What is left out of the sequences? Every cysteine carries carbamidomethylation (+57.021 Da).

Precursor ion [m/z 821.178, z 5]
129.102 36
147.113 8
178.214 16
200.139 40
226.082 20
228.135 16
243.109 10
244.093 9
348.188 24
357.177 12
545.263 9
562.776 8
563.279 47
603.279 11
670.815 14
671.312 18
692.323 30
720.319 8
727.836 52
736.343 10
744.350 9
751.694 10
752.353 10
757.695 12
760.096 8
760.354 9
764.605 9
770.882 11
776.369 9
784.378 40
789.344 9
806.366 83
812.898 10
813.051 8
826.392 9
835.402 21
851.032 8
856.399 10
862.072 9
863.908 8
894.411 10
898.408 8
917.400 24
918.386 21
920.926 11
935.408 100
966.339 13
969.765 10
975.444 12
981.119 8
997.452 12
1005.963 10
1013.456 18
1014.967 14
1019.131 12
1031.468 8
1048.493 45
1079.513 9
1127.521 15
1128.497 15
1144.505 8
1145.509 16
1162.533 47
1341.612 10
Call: NLKNTSNHTNSENLTGN[+0.9840]STKNPSENNQNLENESQNSK (medium) or NLKNTSNHTNSENLTGNSTKNPSEN[+0.9840]NQNLENESQNSK (very low) or NLKNTSNHTNSENLTGNSTKN[+0.9840]PSENNQNLENESQNSK (very low) or NLKNTSNHTNSENLTGNSTKNPSENN[+0.9840]QNLENESQNSK (very low)
Same sequence; the site is what is uncertain.
Neutral mass: 4100.854 Da
Matched peaks (first sequence):
ion	m/z
y1	147.11
y3	348.19
y5	563.28
y6	692.32
y7	806.37
y8	935.41
y9	1048.49
y10	1162.53
y28^3	1031.47
b2	228.14
b10^2	562.78
b12^2	670.82
b13^2	727.84
b14^2	784.38
b17^2	920.93
b19^2	1014.97
b21^3	757.70
b24^3	862.07
y1-H2O	129.10
y7-NH3	789.34
y8-H2O	917.40
y8-NH3	918.39
y10-NH3	1145.51
b15-NH3^2	826.39
b19-H2O^2	1005.96
b21-NH3^2	1127.52
a2	200.14
internal EN-H2O	226.08
internal NQ	243.11
internal EN	244.09
internal ENL	357.18
b12^2+i	671.31

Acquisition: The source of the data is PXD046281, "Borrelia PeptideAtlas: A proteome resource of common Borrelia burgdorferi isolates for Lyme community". Taxonomy: Borreliella burgdorferi. The sample: run type: fraction series; strain: B31-5A4; extract: total proteome, high pH reversed-phase fractionation; fraction: fraction 8.